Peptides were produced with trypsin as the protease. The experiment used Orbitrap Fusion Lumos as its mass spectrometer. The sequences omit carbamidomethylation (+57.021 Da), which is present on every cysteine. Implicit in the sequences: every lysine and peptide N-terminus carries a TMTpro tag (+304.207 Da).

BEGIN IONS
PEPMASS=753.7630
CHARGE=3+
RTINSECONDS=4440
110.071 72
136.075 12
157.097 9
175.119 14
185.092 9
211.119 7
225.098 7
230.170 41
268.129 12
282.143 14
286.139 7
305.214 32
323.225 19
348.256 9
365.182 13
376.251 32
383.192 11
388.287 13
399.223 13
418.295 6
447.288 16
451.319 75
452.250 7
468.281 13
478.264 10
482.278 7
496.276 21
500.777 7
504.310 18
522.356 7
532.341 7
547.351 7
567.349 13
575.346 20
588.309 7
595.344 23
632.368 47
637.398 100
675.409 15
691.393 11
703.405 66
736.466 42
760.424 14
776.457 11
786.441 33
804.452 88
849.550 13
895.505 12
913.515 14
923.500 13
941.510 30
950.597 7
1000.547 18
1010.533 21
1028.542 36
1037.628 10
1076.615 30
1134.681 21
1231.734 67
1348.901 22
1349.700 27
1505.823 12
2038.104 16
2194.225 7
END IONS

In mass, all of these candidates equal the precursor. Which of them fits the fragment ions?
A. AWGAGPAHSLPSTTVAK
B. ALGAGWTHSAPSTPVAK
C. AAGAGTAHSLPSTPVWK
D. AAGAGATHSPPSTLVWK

D = AAGAGATHSPPSTLVWK. Series b and y, matched ions: 4 for A, 3 for B, 12 for C and 17 for D.

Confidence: very high
Peak assignments:
* 110.071 = H immonium
* 157.097 = SP-CO internal
* 185.092 = SP internal
* 225.098 = HS internal
* 268.129 = PST-H2O internal
* 282.143 = SPP internal
* 286.139 = PST internal
* 305.214 = cleaved tag
* 348.256 = a1
* 376.251 = b1
* 383.192 = PPST internal
* 399.223 = PSTL internal
* 447.288 = b2
* 451.319 = y1
* 496.276 = PPSTL internal
* 504.310 = b3
* 547.351 = a4
* 575.346 = b4
* 595.344 = PPSTLV internal
* 632.368 = b5
* 637.398 = y2
* 675.409 = a6
* 703.405 = b6
* 736.466 = y3
* 776.457 = a7
* 786.441 = b7-H2O
* 804.452 = b7
* 849.550 = y4
* 913.515 = a8
* 923.500 = b8-H2O
* 941.510 = b8
* 950.597 = y5
* 1000.547 = a9
* 1010.533 = b9-H2O
* 1028.542 = b9
* 1037.628 = y6
* 1134.681 = y7
* 1231.734 = y8